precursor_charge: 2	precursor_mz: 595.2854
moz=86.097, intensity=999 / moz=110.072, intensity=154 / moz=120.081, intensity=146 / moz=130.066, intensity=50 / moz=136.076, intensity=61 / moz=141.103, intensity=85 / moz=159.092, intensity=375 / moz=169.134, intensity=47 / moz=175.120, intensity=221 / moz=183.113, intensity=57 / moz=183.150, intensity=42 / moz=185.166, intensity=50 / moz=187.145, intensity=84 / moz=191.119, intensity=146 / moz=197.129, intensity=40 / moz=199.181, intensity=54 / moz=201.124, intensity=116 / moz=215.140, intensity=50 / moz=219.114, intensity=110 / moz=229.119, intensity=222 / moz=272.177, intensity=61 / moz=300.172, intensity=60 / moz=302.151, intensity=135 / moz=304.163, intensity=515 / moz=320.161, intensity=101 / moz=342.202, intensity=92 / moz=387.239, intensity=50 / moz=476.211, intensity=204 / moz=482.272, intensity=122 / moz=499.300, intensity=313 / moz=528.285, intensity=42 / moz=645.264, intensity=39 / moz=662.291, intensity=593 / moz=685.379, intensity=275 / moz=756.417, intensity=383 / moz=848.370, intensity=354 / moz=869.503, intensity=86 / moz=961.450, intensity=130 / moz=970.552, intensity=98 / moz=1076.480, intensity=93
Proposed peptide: LDLWWGDER [very high]
PTMs: none
Chemical formula: C55H76N14O16
Calculated monoisotopic mass: 1188.5564 Da
Bonds covered: 7 of 8
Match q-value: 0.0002
Taxon: Streptomyces rimosus
Precursor neutral mass: 1188.556 Da
Order not shown by the fragments: G6-D7
Fragment annotation:
moz=86.097, intensity=999, assignment=Imm-L/I / moz=110.072, intensity=154, assignment=unassigned / moz=120.081, intensity=146, assignment=unassigned / moz=130.066, intensity=50, assignment=unassigned / moz=136.076, intensity=61, assignment=unassigned / moz=141.103, intensity=85, assignment=unassigned / moz=159.092, intensity=375, assignment=Imm-W / moz=169.134, intensity=47, assignment=unassigned / moz=175.120, intensity=221, assignment=y1 / moz=183.113, intensity=57, assignment=unassigned / moz=183.150, intensity=42, assignment=unassigned / moz=185.166, intensity=50, assignment=unassigned / moz=187.145, intensity=84, assignment=unassigned / moz=191.119, intensity=146, assignment=unassigned / moz=197.129, intensity=40, assignment=unassigned / moz=199.181, intensity=54, assignment=unassigned / moz=201.124, intensity=116, assignment=a2 / moz=215.140, intensity=50, assignment=unassigned / moz=219.114, intensity=110, assignment=unassigned / moz=229.119, intensity=222, assignment=b2 / moz=272.177, intensity=61, assignment=int LW-CO / moz=300.172, intensity=60, assignment=int LW / moz=302.151, intensity=135, assignment=unassigned / moz=304.163, intensity=515, assignment=y2 / moz=320.161, intensity=101, assignment=unassigned / moz=342.202, intensity=92, assignment=b3 / moz=387.239, intensity=50, assignment=unassigned / moz=476.211, intensity=204, assignment=y4 / moz=482.272, intensity=122, assignment=unassigned / moz=499.300, intensity=313, assignment=unassigned / moz=528.285, intensity=42, assignment=b4 / moz=645.264, intensity=39, assignment=y5-NH3 / moz=662.291, intensity=593, assignment=y5 / moz=685.379, intensity=275, assignment=unassigned / moz=756.417, intensity=383, assignment=unassigned / moz=848.370, intensity=354, assignment=y6 / moz=869.503, intensity=86, assignment=unassigned / moz=961.450, intensity=130, assignment=y7 / moz=970.552, intensity=98, assignment=unassigned / moz=1076.480, intensity=93, assignment=y8

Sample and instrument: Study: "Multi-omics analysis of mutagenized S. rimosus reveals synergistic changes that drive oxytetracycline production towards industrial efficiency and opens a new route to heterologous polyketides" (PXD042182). This one is from Streptomyces rimosus subsp. rimosus. Experimental condition: material: cells. Proteins were cut into peptides with trypsin. The mass spectrometer used for acquisition was Q Exactive HF. Processing: isotope clusters collapsed and converted to charge 1; other peaks left as measured.